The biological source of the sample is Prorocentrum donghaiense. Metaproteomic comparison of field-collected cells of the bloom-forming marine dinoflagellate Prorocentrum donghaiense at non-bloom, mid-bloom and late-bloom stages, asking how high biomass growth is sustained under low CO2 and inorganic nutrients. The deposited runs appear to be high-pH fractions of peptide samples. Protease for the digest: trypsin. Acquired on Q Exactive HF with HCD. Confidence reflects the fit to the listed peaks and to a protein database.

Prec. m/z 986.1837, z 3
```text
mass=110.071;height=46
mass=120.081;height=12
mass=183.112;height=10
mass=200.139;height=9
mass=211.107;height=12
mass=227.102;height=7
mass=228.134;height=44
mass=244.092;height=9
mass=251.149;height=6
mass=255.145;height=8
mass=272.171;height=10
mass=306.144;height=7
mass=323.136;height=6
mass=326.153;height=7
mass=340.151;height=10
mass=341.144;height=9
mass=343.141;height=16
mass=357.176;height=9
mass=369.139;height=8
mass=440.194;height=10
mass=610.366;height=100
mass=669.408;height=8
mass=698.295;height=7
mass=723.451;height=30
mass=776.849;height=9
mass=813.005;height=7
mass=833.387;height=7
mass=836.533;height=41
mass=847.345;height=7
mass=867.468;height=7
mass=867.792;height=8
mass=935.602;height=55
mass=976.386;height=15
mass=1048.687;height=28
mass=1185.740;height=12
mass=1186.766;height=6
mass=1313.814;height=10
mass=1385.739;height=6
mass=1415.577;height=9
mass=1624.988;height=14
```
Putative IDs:
1. LNEPPMNFMEEPLTGAHLVLIPAGLPR 90%
Modifications: none
Chemical formula: C134H214N34O37S2
Bonds covered: 11 of 26
Neutral mass: 2955.529 Da
Assignments:
272.171 → y2
610.366 → y6
723.451 → y7
836.533 → y8
935.602 → y9
1048.687 → y10
1185.740 → y11
1313.814 → y13
1624.988 → y16
228.134 → b2
357.176 → b3
255.145 → y2-NH3
211.107 → b2-NH3
340.151 → b3-NH3
200.139 → a2
227.102 → int(EP)
244.092 → int(NE)
251.149 → int(HL)
323.136 → int(NEP-H2O)
326.153 → int(PPM)
341.144 → int(NEP)
343.141 → int(PMN)
440.194 → int(PPMN)
110.071 → imm(H)
120.081 → imm(F)